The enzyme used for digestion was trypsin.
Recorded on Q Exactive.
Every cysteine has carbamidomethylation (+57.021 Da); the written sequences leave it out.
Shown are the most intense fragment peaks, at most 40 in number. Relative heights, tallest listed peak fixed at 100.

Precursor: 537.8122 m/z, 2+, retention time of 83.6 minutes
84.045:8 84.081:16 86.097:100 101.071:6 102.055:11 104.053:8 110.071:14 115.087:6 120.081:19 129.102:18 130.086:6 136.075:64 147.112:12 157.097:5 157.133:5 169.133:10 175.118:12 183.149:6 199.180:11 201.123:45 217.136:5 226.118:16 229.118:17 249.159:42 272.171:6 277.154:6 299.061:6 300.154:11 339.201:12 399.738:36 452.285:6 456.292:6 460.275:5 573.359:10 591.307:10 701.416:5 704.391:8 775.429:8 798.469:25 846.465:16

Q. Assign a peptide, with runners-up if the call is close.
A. {"YLPQLLAEK": "99%"}

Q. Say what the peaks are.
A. immonium E-H2O (84.045); immonium K-NH3 (84.081); immonium L/I (86.097); immonium Q (101.071); immonium E (102.055); y1-H2O (129.102); y1-NH3 (130.086); immonium Y (136.075); y1 (147.112); internal PQ (226.118); a2 (249.159); b2 (277.154); internal LPQ (339.201); y7++ (399.738); internal LPQL (452.285); y4 (460.275); y5 (573.359); y6 (701.416); y7 (798.469)

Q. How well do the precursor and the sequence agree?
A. Calculated m/z: 537.8133; error: -2.1 ppm.